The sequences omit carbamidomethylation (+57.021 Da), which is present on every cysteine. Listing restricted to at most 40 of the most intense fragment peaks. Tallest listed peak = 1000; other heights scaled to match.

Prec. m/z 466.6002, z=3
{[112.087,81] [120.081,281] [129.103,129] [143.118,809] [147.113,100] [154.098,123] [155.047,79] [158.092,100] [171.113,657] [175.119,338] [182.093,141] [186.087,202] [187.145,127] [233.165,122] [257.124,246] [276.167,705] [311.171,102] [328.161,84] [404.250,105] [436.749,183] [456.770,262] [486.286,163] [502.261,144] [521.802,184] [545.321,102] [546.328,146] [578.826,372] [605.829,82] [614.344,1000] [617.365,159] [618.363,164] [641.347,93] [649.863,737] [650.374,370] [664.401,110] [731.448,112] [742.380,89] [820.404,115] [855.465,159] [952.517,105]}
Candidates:
1) VAANAVITRPETR, probability 99%
Modified residues: none
Precursor mass error: +0.1 ppm
Bonds covered: 9 of 12
Taxon: Salmo salar
Precursor neutral mass: 1396.779 Da
Peak annotations:
m/z 112.087: Imm-R-NH3
m/z 143.118: a2
m/z 158.092: y1-NH3
m/z 171.113: b2
m/z 175.119: y1
m/z 186.087: AN internal
m/z 257.124: AAN internal
m/z 276.167: y2
m/z 328.161: AANA internal
m/z 436.749: y7^2
m/z 486.286: y8^2
m/z 502.261: y4
m/z 521.802: y9^2
m/z 578.826: y10^2
m/z 605.829: y11-NH3^2
m/z 614.344: y11^2
m/z 649.863: y12^2
m/z 742.380: y6-NH3
m/z 855.465: y7-NH3

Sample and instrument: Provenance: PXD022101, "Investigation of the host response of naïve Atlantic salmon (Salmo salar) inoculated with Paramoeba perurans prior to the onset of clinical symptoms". Derived from Salmo salar. The sample: material: blood serum. Protein cleavage by trypsin. MS instrument: Q Exactive | fragmentation: HCD.